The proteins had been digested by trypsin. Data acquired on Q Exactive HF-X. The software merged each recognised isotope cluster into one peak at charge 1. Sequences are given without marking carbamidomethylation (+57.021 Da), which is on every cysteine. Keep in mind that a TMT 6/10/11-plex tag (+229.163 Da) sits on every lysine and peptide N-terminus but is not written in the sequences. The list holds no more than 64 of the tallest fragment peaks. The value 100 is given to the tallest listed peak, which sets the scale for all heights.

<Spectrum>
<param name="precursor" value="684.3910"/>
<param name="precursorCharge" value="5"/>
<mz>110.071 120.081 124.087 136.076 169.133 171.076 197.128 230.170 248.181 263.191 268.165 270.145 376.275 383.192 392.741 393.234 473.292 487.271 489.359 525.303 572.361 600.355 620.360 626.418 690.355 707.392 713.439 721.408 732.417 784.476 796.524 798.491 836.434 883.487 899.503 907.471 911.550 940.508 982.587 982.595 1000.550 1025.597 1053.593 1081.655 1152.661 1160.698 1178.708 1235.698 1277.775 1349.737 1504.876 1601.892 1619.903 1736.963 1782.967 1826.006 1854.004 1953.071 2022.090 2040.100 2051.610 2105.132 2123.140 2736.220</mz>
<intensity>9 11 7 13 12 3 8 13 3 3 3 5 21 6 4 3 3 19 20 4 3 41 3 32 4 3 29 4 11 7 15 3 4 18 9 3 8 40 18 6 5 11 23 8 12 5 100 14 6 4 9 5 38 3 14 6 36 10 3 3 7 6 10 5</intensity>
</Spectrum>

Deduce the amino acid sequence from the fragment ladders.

Precursor m/z 684.3910, charge 5+, neutral mass 3416.919 Da.

y series (read from the C-terminus; start 19.018, water plus a proton):
y1 376.275: +357.257 = K(+229.16)
y2 489.359: +113.084 = L/I
y3 626.418: +137.059 = H
y5 796.524: +170.106 = a gap that may be A + V, or G + L/I (this step gives no order)
y6 911.550: +115.026 = D
y7 982.587: +71.037 = A
y8 1081.655: +99.068 = V
y9 1178.708: +97.053 = P
y10 1277.775: +99.067 = V
Beyond the last y ion, up to the whole peptide (MH+): 2140.15 = a gap (residues unknown)

b series | from N-terminus | start H+ (1.007):
b ion 487.271: +486.264 = a gap that may be A + W, or C(+57.02) + P, or E + Q, after taking off the terminal +229.16 (this step gives no order)
b ion 600.355: +113.084 = L/I
b ion 713.439: +113.084 = L/I
b ion 784.476: +71.037 = A
b ion 899.503: +115.027 = D
b ion 1000.550: +101.047 = T
b ion 1504.876: +504.326 = a gap that may be F + K(+229.16) (this step gives no order)
b ion 1619.903: +115.027 = D
b ion 1782.967: +163.064 = Y
b ion 1854.004: +71.037 = A
b ion 1953.071: +99.067 = V
b ion 2040.100: +87.029 = S

Joining the ladders at b 2040.100 and y 1277.775: 101.06 = T

Partial sequence: [486.264 Da]LLADT[504.326 Da]DYAVSTVPVAD[170.106 Da]HLK. Any L could be I.

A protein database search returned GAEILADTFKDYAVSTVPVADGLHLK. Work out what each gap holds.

[+229.1629]-GAE weighs 486.264, for the gap of 486.264.
FK[+229.1629] weighs 504.326, for the gap of 504.326.
GL weighs 170.106, for the gap of 170.106.
Calculated mass 3416.916 Da; observed 3416.919 Da.

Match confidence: secure
Peaks accounted for:
110.071 imm(H)
120.081 imm(F)
136.076 imm(Y)
169.133 VP-CO internal
197.128 VP internal
230.170 whole tag
268.165 PVA internal
376.275 y1
383.192 PVAD internal
473.292 KD internal
487.271 b3
489.359 y2
572.361 a4
600.355 b4
620.360 FKD internal
626.418 y3
707.392 KDYA internal
713.439 b5
721.408 DTFK internal
784.476 b6
796.524 y5
899.503 b7
911.550 y6
982.587 y7
1000.550 b8
1081.655 y8
1160.698 y9-H2O
1178.708 y9
1277.775 y10
1504.876 b10
1601.892 b11-H2O
1619.903 b11
1782.967 b12
1826.006 a13
1854.004 b13
1953.071 b14
2022.090 b15-H2O
2040.100 b15
2123.140 b16-H2O